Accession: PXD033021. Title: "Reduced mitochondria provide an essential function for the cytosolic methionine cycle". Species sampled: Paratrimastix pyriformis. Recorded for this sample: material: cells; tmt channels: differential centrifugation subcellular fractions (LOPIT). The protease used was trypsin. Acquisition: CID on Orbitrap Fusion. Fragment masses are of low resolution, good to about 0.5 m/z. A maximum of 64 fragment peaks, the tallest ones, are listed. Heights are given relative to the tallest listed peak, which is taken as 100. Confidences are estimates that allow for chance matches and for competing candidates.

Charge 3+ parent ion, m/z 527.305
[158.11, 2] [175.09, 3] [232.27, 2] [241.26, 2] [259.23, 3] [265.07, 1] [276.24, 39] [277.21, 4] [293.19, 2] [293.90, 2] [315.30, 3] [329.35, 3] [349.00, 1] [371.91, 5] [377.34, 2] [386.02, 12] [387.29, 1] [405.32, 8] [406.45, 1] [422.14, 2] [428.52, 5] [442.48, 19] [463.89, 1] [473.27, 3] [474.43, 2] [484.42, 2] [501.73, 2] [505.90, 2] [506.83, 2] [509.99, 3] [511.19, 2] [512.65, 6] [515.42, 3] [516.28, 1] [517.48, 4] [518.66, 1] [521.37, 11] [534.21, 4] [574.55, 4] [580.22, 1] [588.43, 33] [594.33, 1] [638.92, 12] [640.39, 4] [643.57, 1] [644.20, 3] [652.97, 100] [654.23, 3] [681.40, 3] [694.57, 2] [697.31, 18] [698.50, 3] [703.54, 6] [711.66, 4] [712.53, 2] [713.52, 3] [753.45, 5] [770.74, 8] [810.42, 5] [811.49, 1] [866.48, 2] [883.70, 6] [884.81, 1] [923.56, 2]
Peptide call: [TMT6plex]-RISALIYEETR
Confidence: 99%
Also possible: none
Modified residues: a TMT 6/10/11-plex tag on the N-terminus | Chemical formula: C67[13C]4H119N18[15N]O21 | Theoretical neutral mass: 1578.8932 Da | Protein match: Histone H4 (PAPYR_1215, A0ABQ8UHJ3) | Residues: 46-56 | Neutral mass: 1578.893 Da
Matched peaks: 175.09 (y1), 259.23 (y2-NH3), 276.24 (y2), 329.35 (b4++), 386.02 (b5++), 405.32 (y3), 406.45 (y3 iso1), 442.48 (b6++), 521.37 (precursor-H2O+++), 534.21 (y4), 588.43 (b8++), 640.39 (b4-NH3), 652.97 (b9++), 697.31 (y5), 698.50 (y5 iso1), 703.54 (b10++), 770.74 (b5), 810.42 (y6), 811.49 (y6 iso1), 883.70 (b6), 884.81 (b6 iso1)